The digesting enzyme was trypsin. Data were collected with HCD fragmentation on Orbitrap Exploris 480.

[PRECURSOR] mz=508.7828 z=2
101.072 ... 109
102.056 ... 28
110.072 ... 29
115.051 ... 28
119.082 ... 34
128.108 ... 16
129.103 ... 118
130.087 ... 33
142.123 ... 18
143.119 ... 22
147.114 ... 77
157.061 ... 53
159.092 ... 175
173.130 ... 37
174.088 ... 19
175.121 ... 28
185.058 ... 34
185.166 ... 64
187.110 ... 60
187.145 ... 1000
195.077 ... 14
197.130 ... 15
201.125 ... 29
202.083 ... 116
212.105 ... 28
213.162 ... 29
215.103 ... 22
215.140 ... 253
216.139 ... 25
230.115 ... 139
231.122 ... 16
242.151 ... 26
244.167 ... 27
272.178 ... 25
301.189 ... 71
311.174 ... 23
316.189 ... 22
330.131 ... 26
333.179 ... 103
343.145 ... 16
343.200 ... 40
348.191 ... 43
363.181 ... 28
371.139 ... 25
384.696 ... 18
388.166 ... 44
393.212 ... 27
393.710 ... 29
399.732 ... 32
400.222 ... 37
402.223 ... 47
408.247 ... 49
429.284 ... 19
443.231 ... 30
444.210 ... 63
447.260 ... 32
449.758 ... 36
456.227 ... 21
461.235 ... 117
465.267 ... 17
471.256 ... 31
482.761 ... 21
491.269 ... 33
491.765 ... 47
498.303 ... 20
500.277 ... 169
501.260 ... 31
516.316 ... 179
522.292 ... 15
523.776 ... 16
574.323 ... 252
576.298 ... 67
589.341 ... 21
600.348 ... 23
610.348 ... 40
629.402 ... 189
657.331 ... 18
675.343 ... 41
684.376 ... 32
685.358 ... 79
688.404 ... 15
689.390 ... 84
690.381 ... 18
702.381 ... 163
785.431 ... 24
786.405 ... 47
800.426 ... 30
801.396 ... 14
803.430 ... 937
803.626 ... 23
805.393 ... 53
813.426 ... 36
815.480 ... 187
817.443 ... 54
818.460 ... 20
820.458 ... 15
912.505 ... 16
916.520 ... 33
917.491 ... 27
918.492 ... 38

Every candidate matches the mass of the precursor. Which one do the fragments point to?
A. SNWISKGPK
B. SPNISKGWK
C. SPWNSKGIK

Candidate A, SNWISKGPK.

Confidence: 0.99
Annotated peaks:
| m/z | ion |
|---|---|
| 147.114 | y1 |
| 244.167 | y2 |
| 301.189 | y3 |
| 429.284 | y4 |
| 516.316 | y5 |
| 629.402 | y6 |
| 815.480 | y7 |
| 408.247 | y7++ |
| 465.267 | y8++ |
| 202.083 | b2 |
| 388.166 | b3 |
| 129.103 | y1-H2O |
| 130.087 | y1-NH3 |
| 498.303 | y5-H2O |
| 399.732 | y7-NH3++ |
| 912.505 | y8-NH3 |
| 185.058 | b2-NH3 |
| 371.139 | b3-NH3 |
| 174.088 | a2 |
| 159.092 | Imm-W |
Likely co-fragmented peptide: VTQLEVSGGK, 2+, precursor 509.29. Ions: b2 201.125, y4 348.191, y5 447.260, y6 576.298, y7 689.390, y8 817.443, y9 918.492